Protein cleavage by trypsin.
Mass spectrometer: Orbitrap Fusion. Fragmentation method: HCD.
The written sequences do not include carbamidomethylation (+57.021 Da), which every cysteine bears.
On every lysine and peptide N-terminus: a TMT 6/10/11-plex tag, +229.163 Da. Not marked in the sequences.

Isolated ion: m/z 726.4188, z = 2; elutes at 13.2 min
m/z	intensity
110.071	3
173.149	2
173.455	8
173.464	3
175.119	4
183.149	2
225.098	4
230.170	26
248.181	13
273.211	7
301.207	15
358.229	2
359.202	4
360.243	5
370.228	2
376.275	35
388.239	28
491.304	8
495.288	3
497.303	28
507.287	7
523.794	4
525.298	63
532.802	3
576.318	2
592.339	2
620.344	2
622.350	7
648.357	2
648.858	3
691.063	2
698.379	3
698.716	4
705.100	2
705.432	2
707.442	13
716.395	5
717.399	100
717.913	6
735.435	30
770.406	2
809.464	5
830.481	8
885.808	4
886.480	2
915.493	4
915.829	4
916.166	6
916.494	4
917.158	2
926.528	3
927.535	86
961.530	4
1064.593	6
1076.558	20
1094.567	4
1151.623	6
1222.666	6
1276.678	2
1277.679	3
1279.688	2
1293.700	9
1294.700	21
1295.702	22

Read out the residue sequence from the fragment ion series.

A neutral mass of 1450.823 Da follows from the precursor at m/z 726.4188 with charge 2+.

From the C-terminus, the y series, with water plus one proton (19.018) as its origin:
y1 376.275: +357.257 = K(+229.16)
y2 491.304: +115.029 = D
y3 620.344: +129.040 = E
y4 717.399: +97.055 = P
y5 830.481: +113.082 = L/I
y6 927.535: +97.054 = P
y7 1064.593: +137.058 = H
y8 1151.623: +87.030 = S
How far from the last y ion to MH+? 300.21 = A with the terminal +229.16

b series | from N-terminus | start H+ (1.007):
b1 301.207: +300.200 = A with the terminal +229.16
b2 388.239: +87.032 = S
b3 525.298: +137.059 = H
b4 622.350: +97.052 = P
b5 735.435: +113.085 = L/I
b7 961.530: +226.095 = a gap that could be E + P
b8 1076.558: +115.028 = D
Step from the last b ion to MH+ less water: 357.26 = K(+229.16)

Peptide match ASHPIPEDK; calc. mass 1450.819 Da. These steps cannot tell L from I.

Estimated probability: 99%
Matched peaks: 376.275 (y1) | 491.304 (y2) | 620.344 (y3) | 717.399 (y4) | 359.202 (y4(2+)) | 830.481 (y5) | 927.535 (y6) | 1064.593 (y7) | 532.802 (y7(2+)) | 1151.623 (y8) | 576.318 (y8(2+)) | 301.207 (b1) | 388.239 (b2) | 525.298 (b3) | 622.350 (b4) | 735.435 (b5) | 961.530 (b7) | 1076.558 (b8) | 523.794 (y7-H2O(2+)) | 370.228 (b2-H2O) | 507.287 (b3-H2O) | 273.211 (a1) | 360.243 (a2) | 497.303 (a3) | 707.442 (a5) | 225.098 (internal SH) | 110.071 (imm H) | 230.170 (intact tag)